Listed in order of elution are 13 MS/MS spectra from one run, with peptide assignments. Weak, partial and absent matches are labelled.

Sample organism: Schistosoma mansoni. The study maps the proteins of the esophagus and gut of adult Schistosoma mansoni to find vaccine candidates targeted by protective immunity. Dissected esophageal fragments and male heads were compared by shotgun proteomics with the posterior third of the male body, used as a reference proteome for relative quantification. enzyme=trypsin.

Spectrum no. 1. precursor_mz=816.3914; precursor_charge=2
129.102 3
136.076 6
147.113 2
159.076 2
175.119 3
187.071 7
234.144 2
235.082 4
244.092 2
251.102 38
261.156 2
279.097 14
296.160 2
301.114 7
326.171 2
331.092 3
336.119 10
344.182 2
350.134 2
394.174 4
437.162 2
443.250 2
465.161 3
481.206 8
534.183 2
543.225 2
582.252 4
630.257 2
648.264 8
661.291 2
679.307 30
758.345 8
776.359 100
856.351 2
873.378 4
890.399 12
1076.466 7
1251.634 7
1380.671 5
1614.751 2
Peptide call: NHEGGKEELGSVGYR 0.60; else none of these 0.40
Interpreted peaks:
y12 1251.634
immonium Y 136.076
y13 1380.671
b2-NH3 235.082
y1 175.119

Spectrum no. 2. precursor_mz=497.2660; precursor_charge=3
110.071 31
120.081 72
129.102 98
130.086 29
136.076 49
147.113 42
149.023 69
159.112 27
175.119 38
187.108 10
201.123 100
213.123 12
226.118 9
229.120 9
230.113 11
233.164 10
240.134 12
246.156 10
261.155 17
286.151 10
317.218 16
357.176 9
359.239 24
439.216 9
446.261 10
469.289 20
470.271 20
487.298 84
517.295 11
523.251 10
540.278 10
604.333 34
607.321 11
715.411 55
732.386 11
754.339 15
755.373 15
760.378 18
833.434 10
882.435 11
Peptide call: QKDVSVTQSAEGIK 0.99
Interpreted peaks:
y1-H2O 129.102
b2-H2O 2+ 120.081
y1 147.113
y6 604.333
y1-NH3 130.086
y3 2+ 159.112
y3 317.218
b2-NH3 240.134
y5 517.295
y7 732.386
b5-H2O 540.278
y4 446.261
y8 833.434

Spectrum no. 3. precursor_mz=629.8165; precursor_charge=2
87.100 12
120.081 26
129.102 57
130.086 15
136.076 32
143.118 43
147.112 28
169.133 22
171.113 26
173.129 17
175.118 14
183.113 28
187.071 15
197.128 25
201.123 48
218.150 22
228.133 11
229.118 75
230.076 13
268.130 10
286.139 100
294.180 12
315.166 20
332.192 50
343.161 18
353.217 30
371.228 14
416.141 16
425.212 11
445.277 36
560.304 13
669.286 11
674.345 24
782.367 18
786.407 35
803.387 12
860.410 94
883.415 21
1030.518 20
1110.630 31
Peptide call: LDGLGENDLNAK 0.99
Interpreted peaks:
b3 286.139
y8 860.410
b2 229.118
y1-H2O 129.102
y3 332.192
a2 201.123
int(GL-CO) 143.118
y4 445.277
y1 147.112
int(GL) 171.113
y6 674.345
y2 218.150
y3-NH3 315.166
y10 1030.518
int(NDL) 343.161
int(GEND) 416.141
y1-NH3 130.086
int(GE) 187.071
y5 560.304
int(ND) 230.076
y7 803.387
int(LN) 228.133
b3-H2O 268.130

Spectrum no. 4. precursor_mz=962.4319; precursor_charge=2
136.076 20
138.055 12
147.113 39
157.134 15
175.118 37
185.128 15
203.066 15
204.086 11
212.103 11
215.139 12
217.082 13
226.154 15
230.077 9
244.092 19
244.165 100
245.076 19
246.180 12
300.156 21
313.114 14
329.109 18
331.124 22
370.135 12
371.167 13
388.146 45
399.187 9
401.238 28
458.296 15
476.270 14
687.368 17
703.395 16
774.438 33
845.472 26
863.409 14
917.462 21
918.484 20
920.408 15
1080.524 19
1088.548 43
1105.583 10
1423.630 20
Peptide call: SDQGIDNNYTENDTLPK 0.99
Interpreted peaks:
y2 244.165
b4 388.146
y1 147.113
b3 331.124
y8 917.462
immonium Y 136.076
y12 1423.630
int(DQ) 244.092
y9 1080.524
y6 687.368
y4 458.296
y2-H2O 226.154
b2 203.066
b3-H2O 313.114
int(DT) 217.082
b4-H2O 370.135
int(TL) 215.139
int(DN) 230.077

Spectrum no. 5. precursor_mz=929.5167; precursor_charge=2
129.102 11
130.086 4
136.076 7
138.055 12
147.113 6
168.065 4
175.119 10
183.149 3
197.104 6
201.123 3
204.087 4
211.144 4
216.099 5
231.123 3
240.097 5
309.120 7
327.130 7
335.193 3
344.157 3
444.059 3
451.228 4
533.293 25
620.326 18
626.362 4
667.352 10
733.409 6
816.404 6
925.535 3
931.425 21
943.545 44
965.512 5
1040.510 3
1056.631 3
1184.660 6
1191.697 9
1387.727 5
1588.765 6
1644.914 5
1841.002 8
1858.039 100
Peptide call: GRPQLDIIGPHLISEGR 0.90
Interpreted peaks:
p 1858.039
y1 175.119
b6 667.352
y11 1191.697
b11 1184.660
b2-NH3 197.104
y15 1644.914
y9 965.512
y3-NH3 344.157
Likely interfering peptide: ESQQSDEIPLLSPTSTK (2+), giving y1 147.113, y3 335.193, y5 533.293, y6 620.326, y7 733.409, y9 943.545, y10 1056.631, y13 1387.727

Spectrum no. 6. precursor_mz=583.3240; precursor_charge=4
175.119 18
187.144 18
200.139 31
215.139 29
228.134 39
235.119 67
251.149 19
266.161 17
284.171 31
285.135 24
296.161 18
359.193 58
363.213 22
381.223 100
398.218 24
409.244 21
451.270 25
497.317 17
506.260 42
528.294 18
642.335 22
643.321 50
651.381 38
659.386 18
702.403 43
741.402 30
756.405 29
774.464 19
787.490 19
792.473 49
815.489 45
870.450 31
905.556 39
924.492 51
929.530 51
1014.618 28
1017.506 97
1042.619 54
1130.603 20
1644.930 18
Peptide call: GTLNIIRPPTHIFEVNFPHK 0.90
Interpreted peaks:
y3 381.223
y8 1017.506
y7 870.450
y2 284.171
y6 741.402
int(HIF) 398.218
y5 642.335
y3-H2O 363.213
y9 1130.603
int(PPT) 296.161
y4 528.294
y2-H2O 266.161
int(NIIR) 497.317

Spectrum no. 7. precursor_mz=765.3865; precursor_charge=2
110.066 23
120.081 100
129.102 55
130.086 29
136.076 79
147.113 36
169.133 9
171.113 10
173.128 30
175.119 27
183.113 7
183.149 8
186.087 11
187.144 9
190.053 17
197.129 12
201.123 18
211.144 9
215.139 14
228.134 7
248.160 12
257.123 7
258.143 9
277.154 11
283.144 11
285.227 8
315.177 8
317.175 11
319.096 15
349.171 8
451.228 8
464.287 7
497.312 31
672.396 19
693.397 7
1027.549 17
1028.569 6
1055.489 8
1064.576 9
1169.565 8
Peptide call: [Acetyl]-M[Oxidation]ELAPQDLITQGR 0.60; else YLEC[Carbamidomethyl]SALTQFGLK 0.15; else none of these 0.25
Interpreted peaks (top candidate):
y1 175.119
y9 1027.549
b1 190.053
b2 319.096

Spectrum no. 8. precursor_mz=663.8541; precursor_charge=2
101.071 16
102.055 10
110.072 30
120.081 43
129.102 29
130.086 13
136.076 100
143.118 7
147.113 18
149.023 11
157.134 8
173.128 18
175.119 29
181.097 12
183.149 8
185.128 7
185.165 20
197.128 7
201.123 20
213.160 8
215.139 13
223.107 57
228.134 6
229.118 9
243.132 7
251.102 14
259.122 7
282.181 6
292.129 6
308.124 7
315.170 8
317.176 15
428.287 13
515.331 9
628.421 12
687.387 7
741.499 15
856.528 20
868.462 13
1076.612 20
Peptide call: SYGYDIIINLR 0.99
Interpreted peaks:
immonium Y 136.076
a2 223.107
y1 175.119
int(DI-CO) 201.123
y9 1076.612
y7 856.528
y6 741.499
b2 251.102
y5 628.421
y4 515.331
int(DI) 229.118
b3 308.124
int(IN) 228.134

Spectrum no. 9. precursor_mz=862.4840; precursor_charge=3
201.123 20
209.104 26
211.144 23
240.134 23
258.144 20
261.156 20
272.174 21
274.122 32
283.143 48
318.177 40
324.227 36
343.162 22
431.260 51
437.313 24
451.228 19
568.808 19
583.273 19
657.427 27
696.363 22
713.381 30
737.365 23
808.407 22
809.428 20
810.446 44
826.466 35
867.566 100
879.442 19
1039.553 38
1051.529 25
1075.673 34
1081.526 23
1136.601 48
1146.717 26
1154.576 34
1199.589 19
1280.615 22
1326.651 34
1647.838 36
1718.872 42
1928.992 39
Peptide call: KELDNLLQDEQIAHAPILILGNK 0.99
Interpreted peaks:
y8 867.566
y4 431.260
b15 1718.872
y3 318.177
b17 1928.992
b14 1647.838
int(PIL) 324.227
b7 826.466
b11 1326.651
y10 1075.673
b6 713.381
y6 657.427
int(AH) 209.104
b9-H2O 1051.529
int(PILI) 437.313
b2-H2O 240.134
int(PI) 211.144
int(LDN) 343.162
b6-NH3 696.363
b2 258.144
y2 261.156
b5-NH3 583.273

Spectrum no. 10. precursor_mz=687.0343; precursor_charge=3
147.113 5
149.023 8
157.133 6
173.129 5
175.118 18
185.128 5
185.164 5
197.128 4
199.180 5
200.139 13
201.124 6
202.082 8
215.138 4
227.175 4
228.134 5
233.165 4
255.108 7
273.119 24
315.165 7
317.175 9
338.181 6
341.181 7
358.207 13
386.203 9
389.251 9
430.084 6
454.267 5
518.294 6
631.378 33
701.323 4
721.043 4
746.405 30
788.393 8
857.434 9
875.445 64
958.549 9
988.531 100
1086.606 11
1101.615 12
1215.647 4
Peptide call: NSVFINNAIQSYGLILHR 0.60; else none of these 0.40
Interpreted peaks:
y1 175.118
y9 1086.606
y8 958.549
b2 202.082

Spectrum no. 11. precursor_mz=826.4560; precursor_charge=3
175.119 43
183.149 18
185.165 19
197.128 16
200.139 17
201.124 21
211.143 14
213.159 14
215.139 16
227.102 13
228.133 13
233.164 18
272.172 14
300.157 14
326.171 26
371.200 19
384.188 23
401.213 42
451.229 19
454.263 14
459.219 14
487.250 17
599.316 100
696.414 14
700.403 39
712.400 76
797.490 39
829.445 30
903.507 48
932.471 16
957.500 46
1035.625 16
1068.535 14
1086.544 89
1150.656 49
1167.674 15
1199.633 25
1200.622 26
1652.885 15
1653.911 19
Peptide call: RVDLDIIPLDKLEQESLVPER 0.99
Interpreted peaks:
b5 599.316
y9 1086.544
b6 712.400
b10 1150.656
y8 957.500
y1 175.119
y3 401.213
y6 700.403
y7 829.445
int(PLD) 326.171
y10 1199.633
y3-NH3 384.188
int(SL) 201.124
int(LV-CO) 185.165
b3 371.200
int(IP-CO) 183.149
b9 1035.625
int(VP) 197.128
y14 1652.885
int(IP) 211.143
b12 2+ 696.414
b5 2+ 300.157
y9-H2O 1068.535
int(LV) 213.159
int(PE) 227.102

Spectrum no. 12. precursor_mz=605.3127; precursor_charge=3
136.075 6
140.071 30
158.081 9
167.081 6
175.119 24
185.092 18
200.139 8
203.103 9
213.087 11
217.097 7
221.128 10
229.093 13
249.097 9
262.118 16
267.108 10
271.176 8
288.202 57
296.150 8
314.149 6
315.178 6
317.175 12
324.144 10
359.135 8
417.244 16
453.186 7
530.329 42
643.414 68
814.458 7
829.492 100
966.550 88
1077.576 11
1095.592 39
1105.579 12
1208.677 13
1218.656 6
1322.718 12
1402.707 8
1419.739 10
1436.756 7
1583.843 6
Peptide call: ETFNNLEHWLLELR 0.99
Interpreted peaks:
y6 829.492
y7 966.550
y5 643.414
y2 288.202
y4 530.329
y8 1095.592
y1 175.119
y3 417.244
int(FN) 262.118
int(NN) 229.093
y9 1208.677
y10 1322.718
y8-H2O 1077.576
b2-H2O 213.087
int(HW) 324.144
y11-NH3 1419.739
int(EH) 267.108
int(EH-H2O) 249.097
a2 203.103
int(HW-CO) 296.150
y2-NH3 271.176
y11 1436.756
int(EHW) 453.186
y12 1583.843

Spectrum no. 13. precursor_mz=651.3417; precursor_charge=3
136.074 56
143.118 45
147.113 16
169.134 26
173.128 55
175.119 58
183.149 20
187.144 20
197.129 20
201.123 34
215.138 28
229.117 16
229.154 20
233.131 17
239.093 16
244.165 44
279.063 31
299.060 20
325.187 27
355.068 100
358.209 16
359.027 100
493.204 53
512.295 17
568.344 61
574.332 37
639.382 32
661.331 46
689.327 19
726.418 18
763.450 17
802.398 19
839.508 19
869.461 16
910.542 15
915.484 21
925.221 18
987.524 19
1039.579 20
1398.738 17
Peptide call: MLFM[Oxidation]QVFEALTLSHLR 0.75; else M[Oxidation]LFMQVFEALTLSHLR 0.15
Interpreted peaks (top candidate):
y1 175.119
y9 1039.579
y7 839.508
y6 726.418
y4 512.295
y8 910.542